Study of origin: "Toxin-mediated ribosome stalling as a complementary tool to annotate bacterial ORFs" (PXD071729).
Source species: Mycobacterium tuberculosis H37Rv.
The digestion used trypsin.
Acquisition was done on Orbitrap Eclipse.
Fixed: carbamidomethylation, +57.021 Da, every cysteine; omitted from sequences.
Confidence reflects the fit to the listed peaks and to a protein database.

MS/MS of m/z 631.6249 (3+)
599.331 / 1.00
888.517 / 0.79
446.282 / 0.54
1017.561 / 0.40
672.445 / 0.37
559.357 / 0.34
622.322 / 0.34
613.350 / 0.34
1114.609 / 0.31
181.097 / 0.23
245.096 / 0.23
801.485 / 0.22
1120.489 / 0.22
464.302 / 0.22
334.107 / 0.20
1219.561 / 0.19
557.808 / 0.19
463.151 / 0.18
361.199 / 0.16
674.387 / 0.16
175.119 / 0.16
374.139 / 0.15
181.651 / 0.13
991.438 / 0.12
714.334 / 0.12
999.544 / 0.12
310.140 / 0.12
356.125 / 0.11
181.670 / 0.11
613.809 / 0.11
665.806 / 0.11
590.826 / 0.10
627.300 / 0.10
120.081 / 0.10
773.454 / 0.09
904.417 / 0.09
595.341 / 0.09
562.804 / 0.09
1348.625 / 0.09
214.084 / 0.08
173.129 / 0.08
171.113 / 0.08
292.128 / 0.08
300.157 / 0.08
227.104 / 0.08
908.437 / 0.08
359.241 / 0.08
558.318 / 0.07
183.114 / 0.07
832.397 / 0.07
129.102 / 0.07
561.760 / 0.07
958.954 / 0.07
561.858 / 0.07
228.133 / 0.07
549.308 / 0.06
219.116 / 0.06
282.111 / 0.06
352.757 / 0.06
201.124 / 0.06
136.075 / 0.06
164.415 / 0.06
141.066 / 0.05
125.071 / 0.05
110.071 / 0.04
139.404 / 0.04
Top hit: LGEM[+15.9949]VQVESW[+3.9949]SHEWR 40%
Measured neutral mass: 1891.853 Da
Fragment annotation:
| m/z | ion |
|---|---|
| 110.071 | H immonium |
| 171.113 | b2 |
| 175.119 | y1 |
| 300.157 | b3 |
| 361.199 | y2 |
| 627.300 | y4 |
| 665.806 | y10-NH3^2 |
| 714.334 | y5 |
| 904.417 | y6 |
| 991.438 | y7 |
| 1120.489 | y8 |
| 1219.561 | y9 |